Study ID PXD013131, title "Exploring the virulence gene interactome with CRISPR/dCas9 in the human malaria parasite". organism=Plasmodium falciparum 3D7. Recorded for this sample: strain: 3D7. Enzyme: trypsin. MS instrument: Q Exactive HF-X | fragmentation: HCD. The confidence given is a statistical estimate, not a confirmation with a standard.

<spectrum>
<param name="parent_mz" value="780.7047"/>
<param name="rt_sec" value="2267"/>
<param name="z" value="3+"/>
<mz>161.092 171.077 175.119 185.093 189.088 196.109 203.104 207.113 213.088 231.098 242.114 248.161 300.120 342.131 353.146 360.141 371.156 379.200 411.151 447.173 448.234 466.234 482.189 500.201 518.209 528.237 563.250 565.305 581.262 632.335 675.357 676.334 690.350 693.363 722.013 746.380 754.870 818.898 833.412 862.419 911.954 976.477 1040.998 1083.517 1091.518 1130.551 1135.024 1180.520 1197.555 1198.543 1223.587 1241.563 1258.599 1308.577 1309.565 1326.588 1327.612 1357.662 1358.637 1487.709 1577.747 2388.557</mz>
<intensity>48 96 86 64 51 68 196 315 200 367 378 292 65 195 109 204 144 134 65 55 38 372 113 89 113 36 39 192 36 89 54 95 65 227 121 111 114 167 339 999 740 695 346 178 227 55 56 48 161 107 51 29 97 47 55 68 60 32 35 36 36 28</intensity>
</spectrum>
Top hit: ASTEEVSQERSENSIQVSMTK (secure, 99%)
Modified residues: none
Molecular formula: C93H158N28O40S
Monoisotopic mass: 2339.0911 Da
Mass error: +0.5 ppm
Share of listed intensity explained: 72%
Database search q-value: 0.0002
Protein match: Endonuclease ALBA3 (ALBA3, Q8IJX8)
Neutral mass: 2339.092 Da
Peak labels: y2 = 248.16 | y3 = 379.20 | y4 = 466.23 | y5 = 565.31 | y6 = 693.36 | y11 = 1223.59 | y12 2+ = 690.35 | y13 2+ = 754.87 | y14 2+ = 818.90 | y15 2+ = 862.42 | y16 2+ = 911.95 | y17 2+ = 976.48 | y18 2+ = 1041.00 | y19 2+ = 1091.52 | y20 2+ = 1135.02 | b5 = 518.21 | y6-H2O = 675.36 | y6-NH3 = 676.33 | b3-H2O = 242.11 | b4-H2O = 371.16 | b5-H2O = 500.20 | int ST-CO = 161.09 | int ST-H2O = 171.08 | int ST = 189.09 | int TE-CO = 203.10 | int TE-H2O = 213.09 | int TE = 231.10 | int TEE-H2O = 342.13 | int TEE = 360.14 | int STEE = 447.17